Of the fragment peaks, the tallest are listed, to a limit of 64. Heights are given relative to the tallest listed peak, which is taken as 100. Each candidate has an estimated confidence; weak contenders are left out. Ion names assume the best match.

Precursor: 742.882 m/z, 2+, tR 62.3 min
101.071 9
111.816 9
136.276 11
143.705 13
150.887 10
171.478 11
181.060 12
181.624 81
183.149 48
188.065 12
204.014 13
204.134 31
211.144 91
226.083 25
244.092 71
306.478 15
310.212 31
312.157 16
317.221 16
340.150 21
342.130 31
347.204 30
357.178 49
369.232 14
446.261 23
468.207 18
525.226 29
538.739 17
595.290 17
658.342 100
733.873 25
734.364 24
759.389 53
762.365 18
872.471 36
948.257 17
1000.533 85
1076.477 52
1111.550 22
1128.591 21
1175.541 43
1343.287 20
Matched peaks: y2 204.134, y3 317.221, y4 446.261, y6 658.342, y7 759.389, y8 872.471, y10 1000.533, y11 1128.591, b2 244.092, b3 357.178, b2-H2O 226.083, b3-NH3 340.150, b4-NH3 468.207, b5-NH3 525.226, b6-H2O 595.290, a1 101.071, p-H2O++ 733.873, p-NH3++ 734.364, int(PDE) 342.130
Peptide: QDIQGALTPDEIGK (near certain, 99%)
Chemical formula: C63H105N17O24
Monoisotopic mass: 1483.7518 Da
Explained intensity: 53%
Bonds covered: 9 of 13
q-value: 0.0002
Observed mass: 1483.749 Da
Order not shown by the fragments: Q1-D2, G5-A6, P9-D10, G13-K14

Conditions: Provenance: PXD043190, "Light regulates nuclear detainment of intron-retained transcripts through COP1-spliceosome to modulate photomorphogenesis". The sample is from Arabidopsis thaliana. Sample details: genotype: DCS3 overexpression (HA tag); treatment: immunoprecipitation bait DCS3 (HA tag). Digestion protease: trypsin. The spectra come from Orbitrap Fusion, and fragmentation was by HCD.